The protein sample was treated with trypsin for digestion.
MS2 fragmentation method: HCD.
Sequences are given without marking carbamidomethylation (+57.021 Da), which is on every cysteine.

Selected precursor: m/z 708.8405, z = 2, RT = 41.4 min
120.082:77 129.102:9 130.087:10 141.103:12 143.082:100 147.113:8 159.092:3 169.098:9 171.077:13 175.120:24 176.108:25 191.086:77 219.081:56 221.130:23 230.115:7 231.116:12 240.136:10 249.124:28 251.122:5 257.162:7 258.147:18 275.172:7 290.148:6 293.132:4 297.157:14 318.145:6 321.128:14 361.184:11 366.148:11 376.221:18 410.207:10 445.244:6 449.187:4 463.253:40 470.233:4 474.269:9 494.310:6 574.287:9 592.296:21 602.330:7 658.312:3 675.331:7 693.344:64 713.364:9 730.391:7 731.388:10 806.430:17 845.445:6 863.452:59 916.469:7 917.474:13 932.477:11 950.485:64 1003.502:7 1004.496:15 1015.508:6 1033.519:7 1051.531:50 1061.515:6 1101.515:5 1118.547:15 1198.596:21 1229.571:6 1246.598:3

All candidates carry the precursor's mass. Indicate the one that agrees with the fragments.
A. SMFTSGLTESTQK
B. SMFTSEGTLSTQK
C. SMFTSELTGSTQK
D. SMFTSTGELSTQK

Choice A, SMFTSGLTESTQK. Matching b and y ions: 13 for A, 10 for B, 10 for C and 10 for D.

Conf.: secure
Peak identities: immonium F = 120.082, y1-H2O+ = 129.102, y1-NH3+ = 130.087, y1+ = 147.113, a2+ = 191.086, b2+ = 219.081, FT-CO internal = 221.130, TQ internal = 230.115, FT-H2O internal = 231.116, FT internal = 249.124, y2-H2O+ = 257.162, y2-NH3+ = 258.147, y2+ = 275.172, b3+ = 366.148, y3+ = 376.221, y4-H2O+ = 445.244, b4-H2O+ = 449.187, y4+ = 463.253, y5-H2O+ = 574.287, y5+ = 592.296, y6-H2O+ = 675.331, y6+ = 693.344, y7+ = 806.430, y8-H2O+ = 845.445, y8+ = 863.452, y9-H2O+ = 932.477, y9+ = 950.485, y10-H2O+ = 1033.519, y10+ = 1051.531, y11+ = 1198.596
Probably co-isolated: PAQNSWQQLADR (2+, m/z 707.35): b2+ = 169.098, y1+ = 175.120, y2+ = 290.148, b3+ = 297.157, y3+ = 361.184, y4+ = 474.269, y5+ = 602.330, y6+ = 730.391, y7+ = 916.469, y8+ = 1003.502